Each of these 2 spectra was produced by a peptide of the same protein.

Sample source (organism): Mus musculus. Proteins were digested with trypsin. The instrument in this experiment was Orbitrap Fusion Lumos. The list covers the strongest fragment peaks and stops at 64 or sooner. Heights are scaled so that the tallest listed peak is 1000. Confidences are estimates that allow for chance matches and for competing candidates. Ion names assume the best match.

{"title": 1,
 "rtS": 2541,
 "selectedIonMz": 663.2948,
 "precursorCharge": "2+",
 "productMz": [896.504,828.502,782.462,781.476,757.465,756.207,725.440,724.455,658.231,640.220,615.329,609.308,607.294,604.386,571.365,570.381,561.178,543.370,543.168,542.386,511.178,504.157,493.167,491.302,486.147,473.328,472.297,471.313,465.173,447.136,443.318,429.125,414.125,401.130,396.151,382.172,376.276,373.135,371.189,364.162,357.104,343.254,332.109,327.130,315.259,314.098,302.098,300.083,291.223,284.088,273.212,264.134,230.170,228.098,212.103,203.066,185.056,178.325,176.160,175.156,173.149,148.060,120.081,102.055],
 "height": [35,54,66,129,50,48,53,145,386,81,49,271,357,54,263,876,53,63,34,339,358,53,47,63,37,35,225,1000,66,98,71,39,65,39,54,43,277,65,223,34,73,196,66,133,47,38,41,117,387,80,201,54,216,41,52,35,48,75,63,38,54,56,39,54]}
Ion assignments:
y1: 148.06
y7: 756.21
b1: 343.25
b2: 471.31
b3: 570.38
b5: 724.46
b6: 781.48
b7: 896.50
y3-98: 332.11
y4-98: 447.14
y5-98: 504.16
y6-98: 561.18
y7-98: 658.23
a1: 315.26
a2: 443.32
a3: 542.39
PGG internal: 212.10
PGGD internal: 327.13
immonium E: 102.06
intact tag: 230.17
Peptide call: (tmt)-LQVPGGDS(ph)DE (confident)

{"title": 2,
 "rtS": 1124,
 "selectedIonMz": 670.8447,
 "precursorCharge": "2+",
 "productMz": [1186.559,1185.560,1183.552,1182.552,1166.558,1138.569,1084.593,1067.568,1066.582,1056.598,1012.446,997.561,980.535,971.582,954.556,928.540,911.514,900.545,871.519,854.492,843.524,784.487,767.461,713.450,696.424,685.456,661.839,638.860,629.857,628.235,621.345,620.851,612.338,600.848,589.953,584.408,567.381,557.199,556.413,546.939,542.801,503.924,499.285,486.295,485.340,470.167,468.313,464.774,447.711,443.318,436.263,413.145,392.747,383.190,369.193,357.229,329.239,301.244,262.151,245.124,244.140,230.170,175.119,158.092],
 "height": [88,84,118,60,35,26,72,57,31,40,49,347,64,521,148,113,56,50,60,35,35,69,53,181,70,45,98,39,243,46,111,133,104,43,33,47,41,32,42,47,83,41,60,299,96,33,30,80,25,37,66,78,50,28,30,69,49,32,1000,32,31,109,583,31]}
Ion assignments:
y1: 175.12
y2: 262.15
y3: 413.15
y4: 470.17
y5: 557.20
y6: 628.24
y9: 1012.45
b1: 329.24
b2: 485.34
b3: 584.41
b4: 713.45
b5: 784.49
b5^2: 392.75
b6: 871.52
b6^2: 436.26
b7: 928.54
b7^2: 464.77
b9: 1166.56
y1-17: 158.09
y2-18: 244.14
y2-17: 245.12
b2-17: 468.31
b3-17: 567.38
b4-17: 696.42
b5-17: 767.46
b6-17: 854.49
b7-17: 911.51
a1: 301.24
a3: 556.41
a4: 685.46
a6: 843.52
a7: 900.55
a9: 1138.57
parent-18^2: 661.84
intact tag: 230.17
Peptide call: (tmt)-VRVEASGC(triox)SR (probable)

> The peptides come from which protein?
Obscurin (Obscn, A2AAJ9).